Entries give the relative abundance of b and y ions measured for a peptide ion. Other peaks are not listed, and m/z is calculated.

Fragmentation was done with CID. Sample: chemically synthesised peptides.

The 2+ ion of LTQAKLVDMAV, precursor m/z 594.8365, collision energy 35
189.123,70 y_2
215.139,50 b_2
320.164,40 y_3
328.211,40 b_6++
343.198,20 b_3
414.235,80 b_4
435.191,230 y_4
487.771,190 y_9++
500.778,240 b_9++
534.259,60 y_5
536.297,1000 b_10++
538.294,60 y_10++
542.330,120 b_5
647.343,50 y_6
655.414,100 b_6
754.482,700 b_7
775.438,90 y_7
846.475,130 y_8
869.509,150 b_8
974.534,140 y_9
1000.550,330 b_9
1071.587,160 b_10

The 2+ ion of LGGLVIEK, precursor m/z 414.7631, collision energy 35
147.113,60 y_1
171.113,260 b_2
228.134,70 b_3
276.155,70 y_2
329.710,40 y_6++
341.218,120 b_4
358.221,10 y_7++
389.239,180 y_3
440.287,110 b_5
488.308,390 y_4
553.371,50 b_6
601.392,90 y_5
658.413,920 y_6
682.413,90 b_7
715.435,1000 y_7

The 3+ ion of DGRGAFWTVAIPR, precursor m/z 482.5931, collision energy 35
173.056,20 b_2
272.172,110 y_2
278.184,110 y_5++
329.157,80 b_3
385.256,350 y_3
386.178,70 b_4
395.685,90 b_7++
421.748,20 y_7++
446.209,340 b_8++
456.293,1000 y_4
457.215,260 b_5
495.743,370 b_9++
531.262,510 b_10++
555.361,210 y_5
587.804,110 b_11++
604.284,40 b_6
656.409,70 y_6
790.363,90 b_7
891.411,80 b_8

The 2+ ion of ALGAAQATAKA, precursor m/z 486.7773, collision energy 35
185.128,150 b_2
218.150,60 y_2
242.150,50 b_3
289.187,40 y_3
313.187,120 b_4
366.206,70 y_8++
384.224,100 b_5
390.235,100 y_4
394.717,80 y_9++
442.253,1000 b_10++
451.259,60 y_10++
461.272,100 y_5
512.283,150 b_6
583.320,100 b_7
589.330,130 y_6
660.367,190 y_7
684.367,80 b_8
731.405,90 y_8
755.405,300 b_9
788.426,510 y_9
883.500,10 b_10

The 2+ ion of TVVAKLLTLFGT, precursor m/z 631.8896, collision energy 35
201.123,30 b_2
300.192,20 b_3
306.708,10 b_6++
324.155,90 y_3
371.229,40 b_4
437.239,90 y_4
470.315,10 b_9++
499.324,30 b_5
531.832,90 y_10++
538.287,820 y_5
543.850,90 b_10++
572.360,210 b_11++
581.366,30 y_11++
612.408,50 b_6
651.371,30 y_6
725.492,1000 b_7
764.455,30 y_7
826.540,160 b_8
892.550,30 y_8
939.624,240 b_9
963.587,50 y_9
1062.656,130 y_10
1086.692,140 b_10
1143.714,20 b_11

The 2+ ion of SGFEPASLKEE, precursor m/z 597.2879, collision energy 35
277.103,110 y_2
292.129,90 b_3
387.206,40 y_7++
405.198,130 y_3
421.172,200 b_4
451.727,20 y_8++
459.240,20 b_9++
518.225,80 b_5
523.761,80 b_10++
525.261,60 y_9++
553.772,70 y_10++
589.262,80 b_6
605.314,50 y_5
676.294,70 b_7
773.404,1000 y_7
789.378,120 b_8
902.447,100 y_8
917.473,80 b_9
1046.515,80 b_10

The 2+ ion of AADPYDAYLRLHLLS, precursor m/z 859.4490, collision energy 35
469.277,40 y_4
518.225,10 b_5
582.361,30 y_5
600.840,10 y_10++
625.314,10 b_11++
633.251,70 b_6
682.372,10 y_11++
693.844,410 b_12++
704.289,40 b_7
730.898,860 y_12++
738.462,110 y_6
750.386,950 b_13++
788.412,120 y_13++
806.928,1000 b_14++
823.930,20 y_14++
851.546,30 y_7
867.352,30 b_8
980.436,50 b_9
1014.609,110 y_8
1085.647,170 y_9
1136.537,80 b_10
1200.674,70 y_10
1249.621,140 b_11
1363.737,20 y_11
1386.680,40 b_12
1460.790,20 y_12